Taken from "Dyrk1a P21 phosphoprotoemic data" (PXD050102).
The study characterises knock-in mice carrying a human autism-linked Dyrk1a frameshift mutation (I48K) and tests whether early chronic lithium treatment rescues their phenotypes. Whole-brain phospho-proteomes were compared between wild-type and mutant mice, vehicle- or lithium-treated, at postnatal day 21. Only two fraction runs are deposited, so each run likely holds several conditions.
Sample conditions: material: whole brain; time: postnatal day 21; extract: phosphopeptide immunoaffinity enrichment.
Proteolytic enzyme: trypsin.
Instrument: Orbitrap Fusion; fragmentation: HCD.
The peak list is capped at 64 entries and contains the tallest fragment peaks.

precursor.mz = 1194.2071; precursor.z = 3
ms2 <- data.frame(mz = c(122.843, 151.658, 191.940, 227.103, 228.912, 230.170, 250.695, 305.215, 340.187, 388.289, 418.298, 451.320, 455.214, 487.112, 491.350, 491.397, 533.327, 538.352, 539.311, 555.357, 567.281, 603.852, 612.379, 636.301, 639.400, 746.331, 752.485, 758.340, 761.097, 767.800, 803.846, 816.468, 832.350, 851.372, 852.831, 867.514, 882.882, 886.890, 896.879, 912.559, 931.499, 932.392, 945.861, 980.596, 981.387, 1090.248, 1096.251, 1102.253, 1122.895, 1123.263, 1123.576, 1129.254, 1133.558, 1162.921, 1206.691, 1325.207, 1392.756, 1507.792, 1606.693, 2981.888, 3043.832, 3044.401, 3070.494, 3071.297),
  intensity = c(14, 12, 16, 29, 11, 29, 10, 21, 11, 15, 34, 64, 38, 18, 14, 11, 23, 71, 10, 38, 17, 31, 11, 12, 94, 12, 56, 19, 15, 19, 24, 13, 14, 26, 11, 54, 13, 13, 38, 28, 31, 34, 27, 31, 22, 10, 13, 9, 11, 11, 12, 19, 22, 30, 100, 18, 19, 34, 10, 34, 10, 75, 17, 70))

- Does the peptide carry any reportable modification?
  Yes. On the peptide: a TMTpro tag on the N-terminus, carbamidomethylation on C9, phosphorylation on S10 and a TMTpro tag on K27.

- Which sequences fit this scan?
  (+304.21)-LHGGFDSDC(+57.02)S(+79.97)EDGEALNGEPELDLTSK(+304.21)
Chance of being right: 99%

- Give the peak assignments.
  internal EP = 227.103 | tag ion = 305.215 | internal PEL = 340.187 | b1 = 418.298 | y1 = 451.320 | internal PELD = 455.214 | y2 = 538.352 | b2 = 555.357 | b8++ = 567.281 | y8++ = 603.852 | b3 = 612.379 | y3 = 639.400 | b11-H3PO4++ = 746.331 | y4 = 752.485 | b12-H3PO4++ = 803.846 | b5 = 816.468 | b13-H3PO4++ = 832.350 | b12++ = 852.831 | y5 = 867.514 | b14-H3PO4++ = 896.879 | b6 = 931.499 | b15-H3PO4++ = 932.392 | b14++ = 945.861 | y6 = 980.596 | b15++ = 981.387 | b8 = 1133.558 | y8 = 1206.691 | y10 = 1392.756